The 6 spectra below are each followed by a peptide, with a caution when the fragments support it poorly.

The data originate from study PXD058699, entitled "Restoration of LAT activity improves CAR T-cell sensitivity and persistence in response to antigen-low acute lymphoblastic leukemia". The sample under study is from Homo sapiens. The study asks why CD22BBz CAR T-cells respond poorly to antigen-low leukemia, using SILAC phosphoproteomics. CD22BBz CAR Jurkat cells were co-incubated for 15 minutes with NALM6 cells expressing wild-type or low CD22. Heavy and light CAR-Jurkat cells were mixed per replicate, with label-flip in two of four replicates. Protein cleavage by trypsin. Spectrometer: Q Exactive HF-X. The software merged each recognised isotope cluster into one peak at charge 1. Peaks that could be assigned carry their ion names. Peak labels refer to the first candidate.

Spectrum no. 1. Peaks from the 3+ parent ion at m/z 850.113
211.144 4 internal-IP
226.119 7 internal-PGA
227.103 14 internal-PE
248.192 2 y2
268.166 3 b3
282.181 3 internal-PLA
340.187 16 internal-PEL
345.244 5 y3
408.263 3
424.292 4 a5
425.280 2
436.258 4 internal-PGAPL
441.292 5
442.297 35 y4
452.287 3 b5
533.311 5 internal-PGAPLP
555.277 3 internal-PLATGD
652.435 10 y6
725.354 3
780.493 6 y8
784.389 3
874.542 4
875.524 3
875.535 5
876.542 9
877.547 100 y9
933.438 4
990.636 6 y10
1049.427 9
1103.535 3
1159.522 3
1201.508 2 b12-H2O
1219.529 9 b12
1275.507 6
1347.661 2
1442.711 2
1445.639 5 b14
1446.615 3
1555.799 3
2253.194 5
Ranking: {"GIPLATGDTS(+79.97)PEPELLPGAPLPPPK(+4.03)": "70%", "GIPLATGDT(+79.97)SPEPELLPGAPLPPPK(+4.03)": "15%", "GIPLAT(+79.97)GDTSPEPELLPGAPLPPPK(+4.03)": "5%"}
The site of the modification is ambiguous.

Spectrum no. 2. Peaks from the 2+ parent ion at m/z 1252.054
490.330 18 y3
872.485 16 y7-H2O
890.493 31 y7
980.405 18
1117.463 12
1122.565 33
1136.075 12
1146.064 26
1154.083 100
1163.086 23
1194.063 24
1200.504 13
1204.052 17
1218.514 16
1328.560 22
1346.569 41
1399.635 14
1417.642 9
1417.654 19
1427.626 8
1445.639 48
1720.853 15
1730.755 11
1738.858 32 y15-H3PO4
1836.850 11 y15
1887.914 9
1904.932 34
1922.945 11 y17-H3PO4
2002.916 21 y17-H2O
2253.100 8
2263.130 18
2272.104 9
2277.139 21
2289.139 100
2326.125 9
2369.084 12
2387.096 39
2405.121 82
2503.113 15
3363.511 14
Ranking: {"LSTT(+79.97)PSPTSS(+79.97)LHEDGVEDFR(+6.02)R(+6.02)": "10%", "LSTTPS(+79.97)PTSS(+79.97)LHEDGVEDFR(+6.02)R(+6.02)": "5%", "LSTT(+79.97)PS(+79.97)PTSSLHEDGVEDFR(+6.02)R(+6.02)": "5%", "LSTT(+79.97)PSPTS(+79.97)SLHEDGVEDFR(+6.02)R(+6.02)": "5%"}
The site of the modification is ambiguous.

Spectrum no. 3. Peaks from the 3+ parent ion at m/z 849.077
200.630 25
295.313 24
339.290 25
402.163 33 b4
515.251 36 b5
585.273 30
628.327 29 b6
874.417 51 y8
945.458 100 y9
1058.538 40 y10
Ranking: {"TDQGILVTNQDAC(+57.02)ALASSVSS(+79.97)PVK(+4.03)": "60%", "TDQGILVTNQDAC(+57.02)ALASSVS(+79.97)SPVK(+4.03)": "20%", "TDQGILVTNQDAC(+57.02)ALASS(+79.97)VSSPVK(+4.03)": "5%"}
The site of the modification is ambiguous.

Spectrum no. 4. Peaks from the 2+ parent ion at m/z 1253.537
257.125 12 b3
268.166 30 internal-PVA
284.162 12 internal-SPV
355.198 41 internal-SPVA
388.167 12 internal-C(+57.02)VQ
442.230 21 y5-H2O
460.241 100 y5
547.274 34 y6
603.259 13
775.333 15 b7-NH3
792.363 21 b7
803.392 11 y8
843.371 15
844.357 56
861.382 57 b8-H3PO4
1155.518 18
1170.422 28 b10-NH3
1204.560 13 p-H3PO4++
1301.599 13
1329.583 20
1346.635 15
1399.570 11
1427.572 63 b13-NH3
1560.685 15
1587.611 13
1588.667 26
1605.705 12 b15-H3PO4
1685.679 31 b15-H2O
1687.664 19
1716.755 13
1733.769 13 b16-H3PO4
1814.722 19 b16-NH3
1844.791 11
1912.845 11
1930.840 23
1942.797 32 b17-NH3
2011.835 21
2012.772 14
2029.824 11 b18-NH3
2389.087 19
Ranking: {"QGADR(+6.02)EES(+79.97)PMTGVC(+57.02)VQQSPVASS": "90%"}

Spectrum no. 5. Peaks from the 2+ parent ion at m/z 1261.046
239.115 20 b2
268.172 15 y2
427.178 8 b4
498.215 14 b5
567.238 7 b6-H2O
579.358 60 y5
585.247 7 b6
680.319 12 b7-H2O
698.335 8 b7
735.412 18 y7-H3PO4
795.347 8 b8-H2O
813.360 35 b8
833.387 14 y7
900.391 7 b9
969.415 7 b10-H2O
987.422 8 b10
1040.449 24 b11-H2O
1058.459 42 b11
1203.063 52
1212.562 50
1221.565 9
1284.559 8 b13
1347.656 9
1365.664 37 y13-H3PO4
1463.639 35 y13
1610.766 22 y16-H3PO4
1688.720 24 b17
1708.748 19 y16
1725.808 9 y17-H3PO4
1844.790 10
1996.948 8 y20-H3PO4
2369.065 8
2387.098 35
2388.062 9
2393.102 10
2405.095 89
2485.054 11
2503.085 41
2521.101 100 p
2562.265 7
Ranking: {"HTGMASIDSSAPETTSDSS(+79.97)PTLSR(+6.02)": "95%"}

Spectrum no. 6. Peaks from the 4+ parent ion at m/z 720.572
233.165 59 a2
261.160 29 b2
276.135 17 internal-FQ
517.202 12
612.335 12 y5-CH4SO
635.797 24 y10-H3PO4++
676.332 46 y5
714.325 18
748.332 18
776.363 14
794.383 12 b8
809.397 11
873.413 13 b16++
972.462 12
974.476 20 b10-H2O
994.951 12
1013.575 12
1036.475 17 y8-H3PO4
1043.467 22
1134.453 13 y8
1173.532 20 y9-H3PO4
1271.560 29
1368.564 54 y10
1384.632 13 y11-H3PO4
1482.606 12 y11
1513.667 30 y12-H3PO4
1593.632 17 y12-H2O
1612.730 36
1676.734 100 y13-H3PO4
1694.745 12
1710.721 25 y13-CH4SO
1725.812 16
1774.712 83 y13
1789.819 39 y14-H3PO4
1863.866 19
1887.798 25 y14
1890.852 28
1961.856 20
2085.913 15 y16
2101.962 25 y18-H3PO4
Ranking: {"IFQGSFGGPTLYENPHYQS(+79.97)PNM(+15.99)HR(+6.02)": "90%"}